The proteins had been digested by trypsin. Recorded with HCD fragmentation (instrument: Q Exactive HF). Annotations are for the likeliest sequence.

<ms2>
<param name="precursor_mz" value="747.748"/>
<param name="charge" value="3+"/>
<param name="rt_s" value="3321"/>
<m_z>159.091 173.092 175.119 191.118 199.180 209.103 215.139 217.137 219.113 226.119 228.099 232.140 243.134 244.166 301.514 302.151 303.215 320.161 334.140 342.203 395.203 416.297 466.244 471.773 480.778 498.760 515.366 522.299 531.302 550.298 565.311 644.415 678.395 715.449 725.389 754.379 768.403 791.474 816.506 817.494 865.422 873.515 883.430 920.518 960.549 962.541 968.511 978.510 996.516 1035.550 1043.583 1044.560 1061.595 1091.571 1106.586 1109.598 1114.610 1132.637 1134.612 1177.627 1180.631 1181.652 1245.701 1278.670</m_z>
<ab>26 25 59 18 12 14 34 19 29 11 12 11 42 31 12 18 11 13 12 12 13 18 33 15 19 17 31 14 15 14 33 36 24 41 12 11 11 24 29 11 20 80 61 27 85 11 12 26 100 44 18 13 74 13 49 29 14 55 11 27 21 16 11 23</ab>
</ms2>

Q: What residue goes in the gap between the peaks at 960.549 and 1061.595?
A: Observed 101.046, residue mass 101.048, matched to threonine (T).

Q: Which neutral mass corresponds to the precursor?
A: 2240.222 Da, obtained as 3 × (m/z − 1.00728).

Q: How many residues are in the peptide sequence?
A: Number of residues: 21.

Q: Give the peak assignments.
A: 173.092: AT internal, 175.119: y(1), 209.103: AH internal, 215.139: a(2), 243.134: b(2), 303.215: y(2), 334.140: GFE internal, 342.203: b(3), 416.297: y(3), 471.773: y(9)-H2O++, 480.778: y(9)++, 498.760: b(9)++, 515.366: y(4), 522.299: y(10)-H2O++, 531.302: y(10)++, 550.298: b(5), 644.415: y(5), 715.449: y(6), 865.422: b(8)-H2O, 873.515: y(8), 883.430: b(8), 960.549: y(9), 978.510: b(9)-H2O, 996.516: b(9), 1043.583: y(10)-H2O, 1044.560: y(10)-NH3, 1061.595: y(10), 1109.598: b(10), 1132.637: y(11), 1180.631: b(11)

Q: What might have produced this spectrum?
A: ELVAHGFELLATSGTAEVLKR, 99%

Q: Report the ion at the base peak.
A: At m/z 996.516 the ion is b(9), which denotes the first 9 residues (ELVAHGFEL), charge 1+.

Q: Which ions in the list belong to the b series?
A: b2, b3, b5, b8, b9, b10 and b11.

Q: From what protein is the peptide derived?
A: Carbamoyl phosphate synthase large chain (carB, A0ABY6I2E7), residues 981 to 1001.